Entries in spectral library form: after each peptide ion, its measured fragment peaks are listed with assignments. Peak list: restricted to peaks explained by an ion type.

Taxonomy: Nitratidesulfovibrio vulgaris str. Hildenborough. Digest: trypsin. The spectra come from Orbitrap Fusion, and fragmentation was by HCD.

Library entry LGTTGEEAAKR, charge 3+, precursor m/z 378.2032
```
102.055[118] (immonium E)
158.093[81] (y1-NH3)
171.113[88] (b2)
175.120[898] (y1)
303.215[103] (y2)
374.253[130] (y3)
380.703[108] (y7^2+)
431.227[106] (y8^2+)
445.291[465] (y4)
574.335[655] (y5)
703.378[288] (y6)
760.398[999] (y7)
861.447[308] (y8)
```
Certainty: 99%

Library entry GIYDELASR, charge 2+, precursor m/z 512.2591
```
136.076[619] (immonium Y)
143.119[771] (a2)
158.093[14] (y1-NH3)
171.114[106] (b2)
175.120[102] (y1)
245.078[19] (int. DE)
245.125[12] (y2-NH3)
251.103[73] (int. YD-CO)
262.152[62] (y2)
279.099[139] (int. YD)
316.164[14] (b3-H2O)
333.189[204] (y3)
358.163[17] (int. DEL)
408.143[68] (int. YDE)
427.207[16] (y7^2+)
446.274[226] (y4)
503.258[14] (p-H2O^2+)
557.306[44] (y5-H2O)
575.318[483] (y5)
672.331[24] (y6-H2O)
690.345[668] (y6)
835.398[14] (y7-H2O)
836.386[20] (y7-NH3)
853.409[999] (y7)
```
Certainty: 99%

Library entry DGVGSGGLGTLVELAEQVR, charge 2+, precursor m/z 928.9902
```
175.120[218] (y1)
272.125[131] (b3)
274.188[53] (y2)
398.167[55] (b5-H2O)
402.246[160] (y3)
455.190[69] (b6-H2O)
512.211[87] (b7-H2O)
531.290[193] (y4)
602.328[479] (y5)
625.294[72] (b8-H2O)
682.318[79] (b9-H2O)
715.413[310] (y6)
783.367[75] (b10-H2O)
844.457[725] (y7)
896.450[61] (b11-H2O)
943.526[654] (y8)
1056.610[460] (y9)
1157.650[310] (y10)
1196.667[76] (y11-H2O)
1214.679[999] (y11)
1327.764[152] (y12)
1384.778[208] (y13)
1441.803[208] (y14)
1442.807[224] (y14 isotope)
1585.866[64] (y16)
```
Certainty: 99%